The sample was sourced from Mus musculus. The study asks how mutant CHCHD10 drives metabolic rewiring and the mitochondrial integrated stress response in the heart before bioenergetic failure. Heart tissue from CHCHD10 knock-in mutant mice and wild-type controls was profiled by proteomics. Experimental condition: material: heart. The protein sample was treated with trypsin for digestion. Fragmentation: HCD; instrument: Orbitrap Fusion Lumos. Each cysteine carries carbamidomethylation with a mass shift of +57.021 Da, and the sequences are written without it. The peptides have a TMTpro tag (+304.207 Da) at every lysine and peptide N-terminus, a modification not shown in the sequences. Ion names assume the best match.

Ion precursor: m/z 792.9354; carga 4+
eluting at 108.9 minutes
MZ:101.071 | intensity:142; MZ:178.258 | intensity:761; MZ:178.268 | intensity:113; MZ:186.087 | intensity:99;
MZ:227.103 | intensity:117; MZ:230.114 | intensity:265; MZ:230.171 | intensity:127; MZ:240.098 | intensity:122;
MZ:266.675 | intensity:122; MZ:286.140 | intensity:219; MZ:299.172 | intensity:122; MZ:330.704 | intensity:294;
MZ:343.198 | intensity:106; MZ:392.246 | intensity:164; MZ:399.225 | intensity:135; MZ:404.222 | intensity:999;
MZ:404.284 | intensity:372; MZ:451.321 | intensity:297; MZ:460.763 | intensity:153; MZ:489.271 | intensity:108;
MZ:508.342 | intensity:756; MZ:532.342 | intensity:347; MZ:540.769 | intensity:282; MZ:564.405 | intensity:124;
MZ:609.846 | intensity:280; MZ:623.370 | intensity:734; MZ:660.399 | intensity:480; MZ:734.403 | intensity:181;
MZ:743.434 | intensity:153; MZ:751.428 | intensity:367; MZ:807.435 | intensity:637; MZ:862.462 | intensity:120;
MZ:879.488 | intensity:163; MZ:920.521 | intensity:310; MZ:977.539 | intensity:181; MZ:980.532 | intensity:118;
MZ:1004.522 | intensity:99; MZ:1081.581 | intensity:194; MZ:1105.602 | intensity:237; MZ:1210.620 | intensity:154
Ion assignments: 451.321 [y1] | 508.342 [y2] | 623.370 [y3] | 751.428 [y4] | 879.488 [y5] | 980.532 [y6] | 1081.581 [y7] | 1210.620 [y8] | 404.284 [b1] | 532.342 [b2] | 660.399 [b3] | 807.435 [b4] | 920.521 [b5] | 977.539 [b6] | 1105.602 [b7] | 734.403 [y4-NH3] | 862.462 [y5-NH3] | 743.434 [b4-CH4SO] | 186.087 [int(GQ)] | 230.114 [int(TQ)] | 286.140 [int(IDG)] | 299.172 [int(IGQ)] | 343.198 [int(ITQ)] | 399.225 [int(IDGL)] | 101.071 [imm(Q)]
ID: VQQM(ox)IGQIDGLITQLETTQQDGK, 99%
Molecular formula: C123[13C]14H232N32[15N]4O46S; Mass error: +4.2 ppm; Intensity explained: 64%; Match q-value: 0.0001; Protein match: Mitochondrial proton/calcium exchanger protein (Letm1, Q9Z2I0); Taxon: Mus musculus; Precursor neutral mass: 3167.712 Da